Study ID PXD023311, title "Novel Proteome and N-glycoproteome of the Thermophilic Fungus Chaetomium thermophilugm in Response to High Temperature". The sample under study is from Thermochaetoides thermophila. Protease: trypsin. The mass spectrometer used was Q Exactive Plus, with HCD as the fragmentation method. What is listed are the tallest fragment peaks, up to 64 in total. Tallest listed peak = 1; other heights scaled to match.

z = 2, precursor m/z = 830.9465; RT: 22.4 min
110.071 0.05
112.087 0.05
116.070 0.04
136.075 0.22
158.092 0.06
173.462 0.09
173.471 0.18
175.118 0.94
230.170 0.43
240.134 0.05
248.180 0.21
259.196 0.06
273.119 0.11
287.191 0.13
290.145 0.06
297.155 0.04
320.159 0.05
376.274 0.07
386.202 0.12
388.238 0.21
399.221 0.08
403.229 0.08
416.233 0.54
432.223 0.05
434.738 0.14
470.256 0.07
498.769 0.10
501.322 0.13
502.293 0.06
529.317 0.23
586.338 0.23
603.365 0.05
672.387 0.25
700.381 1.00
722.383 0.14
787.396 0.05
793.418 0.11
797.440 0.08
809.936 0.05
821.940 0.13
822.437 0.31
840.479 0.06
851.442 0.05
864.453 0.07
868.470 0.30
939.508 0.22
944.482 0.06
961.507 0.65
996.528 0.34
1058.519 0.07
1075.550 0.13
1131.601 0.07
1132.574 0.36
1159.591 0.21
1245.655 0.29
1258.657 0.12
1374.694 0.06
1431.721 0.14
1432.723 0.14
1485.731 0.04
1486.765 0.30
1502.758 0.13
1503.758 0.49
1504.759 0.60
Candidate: (+229.16)-GELGNPAAGYVLDR 0.99
Mass error: +0.1 ppm
Matched intensity: 77%
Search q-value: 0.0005
From protein: Lariat debranching enzyme C-terminal domain-containing protein (CTHT_0006420, G0RYE6)
Taxon: Chaetomium thermophilum
Explained peaks: b5 = 700.381, y1 = 175.118, y9 = 961.507, b2 = 416.233, intact tag = 230.170, y11 = 1132.574, b9 = 996.528, precursor-NH3++ = 822.437, b7 = 868.470, b13 = 1486.765, y12 = 1245.655, a5 = 672.387, b3 = 529.317, b4 = 586.338, immonium Y = 136.075, b8 = 939.508, b10 = 1159.591, a2 = 388.238, y6 = 722.383, precursor-H2O++ = 821.940, b1 = 287.191, a3 = 501.322, y10 = 1075.550, b11 = 1258.657, y3-NH3 = 386.202, y2-NH3 = 273.119, y7 = 793.418, b6 = 797.440, y3 = 403.229, y10-NH3 = 1058.519, a10 = 1131.601, y8 = 864.453, a7 = 840.479, y13 = 1374.694, y9-NH3 = 944.482, y4 = 502.293, y1-NH3 = 158.092, y2 = 290.145, a1 = 259.196, b7-NH3 = 851.442, immonium R-NH3 = 112.087, PAA internal = 240.134, GYV internal = 320.159, PAAG internal = 297.155